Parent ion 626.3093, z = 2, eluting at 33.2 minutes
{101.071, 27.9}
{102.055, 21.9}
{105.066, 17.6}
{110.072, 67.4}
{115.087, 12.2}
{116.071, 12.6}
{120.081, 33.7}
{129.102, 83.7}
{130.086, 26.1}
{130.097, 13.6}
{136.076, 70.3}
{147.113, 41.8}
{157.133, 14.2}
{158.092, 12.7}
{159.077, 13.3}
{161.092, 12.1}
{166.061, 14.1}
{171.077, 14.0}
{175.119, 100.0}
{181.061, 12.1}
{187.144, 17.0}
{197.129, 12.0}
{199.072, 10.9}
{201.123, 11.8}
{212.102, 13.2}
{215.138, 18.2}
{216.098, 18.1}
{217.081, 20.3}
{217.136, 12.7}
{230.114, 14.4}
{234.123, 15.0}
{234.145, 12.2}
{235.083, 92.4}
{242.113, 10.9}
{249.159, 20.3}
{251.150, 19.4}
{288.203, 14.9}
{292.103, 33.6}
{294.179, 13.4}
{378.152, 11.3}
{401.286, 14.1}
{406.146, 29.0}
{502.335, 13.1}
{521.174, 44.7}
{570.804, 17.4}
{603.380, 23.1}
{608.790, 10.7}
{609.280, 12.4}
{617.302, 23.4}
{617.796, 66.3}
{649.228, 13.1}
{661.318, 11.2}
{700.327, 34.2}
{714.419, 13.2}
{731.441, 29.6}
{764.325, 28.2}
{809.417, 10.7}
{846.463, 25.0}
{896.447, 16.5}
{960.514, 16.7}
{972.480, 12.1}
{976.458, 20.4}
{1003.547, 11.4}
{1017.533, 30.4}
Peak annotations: y1 +R 175.119, y2 +L 288.203, y3 +L 401.286, y4 +T 502.335, y5 +T 603.380, y6 +Q 731.441, y7 +D 846.463, y8 +N 960.514, y9 +G 1017.533, b2 +HN(-17.03) 235.083, b3 +G 292.103, b4 +N 406.146, b5 +D 521.174, b6 +Q 649.228, y1-NH3 158.092, y6-NH3 714.419, a4 378.152, p-H2O^2 617.302, p-NH3^2 617.796, internal-TL-CO 187.144, internal-TL-H2O 197.129, internal-QT-H2O 212.102, internal-TL 215.138, internal-QT 230.114, immonium Q 101.071, immonium H 110.072
Rank 1: HN(-17.03)GNDQTTLLR
Chance of being right: 0.75

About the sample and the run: The sample originates from Drosophila melanogaster. Proteins were digested with trypsin. Which instrument and fragmentation? Q Exactive and HCD.